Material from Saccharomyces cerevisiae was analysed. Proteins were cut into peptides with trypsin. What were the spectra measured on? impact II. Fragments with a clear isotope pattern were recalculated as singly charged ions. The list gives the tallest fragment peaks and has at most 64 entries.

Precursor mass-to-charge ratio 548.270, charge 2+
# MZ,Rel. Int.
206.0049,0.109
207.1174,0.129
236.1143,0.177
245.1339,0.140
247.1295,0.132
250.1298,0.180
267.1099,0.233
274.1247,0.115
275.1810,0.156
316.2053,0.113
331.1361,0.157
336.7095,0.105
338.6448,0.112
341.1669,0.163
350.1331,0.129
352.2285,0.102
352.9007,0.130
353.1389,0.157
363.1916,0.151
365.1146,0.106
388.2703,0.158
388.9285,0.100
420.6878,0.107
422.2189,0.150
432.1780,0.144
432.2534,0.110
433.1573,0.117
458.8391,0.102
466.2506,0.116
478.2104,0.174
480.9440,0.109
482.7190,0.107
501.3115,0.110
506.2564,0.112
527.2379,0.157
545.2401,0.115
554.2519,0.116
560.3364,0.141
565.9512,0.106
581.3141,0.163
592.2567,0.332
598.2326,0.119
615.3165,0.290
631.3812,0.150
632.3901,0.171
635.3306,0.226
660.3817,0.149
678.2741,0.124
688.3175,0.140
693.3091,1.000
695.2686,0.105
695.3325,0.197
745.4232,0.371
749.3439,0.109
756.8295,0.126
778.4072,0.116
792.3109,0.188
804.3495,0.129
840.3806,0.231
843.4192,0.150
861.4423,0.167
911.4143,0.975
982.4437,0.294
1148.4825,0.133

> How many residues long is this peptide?
10 residues.

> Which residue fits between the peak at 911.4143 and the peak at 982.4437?
Taking the difference yields 71.0294, in agreement with alanine (A), residue mass 71.0371.

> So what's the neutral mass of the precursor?
Result 1094.525 Da; calc: (m/z − 1.00728) × 2.

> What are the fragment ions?
363.1916 y3
478.2104 y4
592.2567 y5
693.3091 y6
840.3806 y7
420.6878 y7 2+
911.4143 y8
982.4437 y9
338.6448 y6-NH3 2+
482.7190 y9-H2O 2+

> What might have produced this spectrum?
IAAFTNDESK, probability 99%

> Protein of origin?
Large ribosomal subunit protein uL1m (MRPL1, Q04599), residues 128 to 137.

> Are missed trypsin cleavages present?
Missed sites: 0.

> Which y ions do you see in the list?
y3, y4, y5, y6, y7, y8 and y9.

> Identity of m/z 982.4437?
For m/z 982.4437, the assignment is y9: the last 9 residues (AAFTNDESK), charge 1+.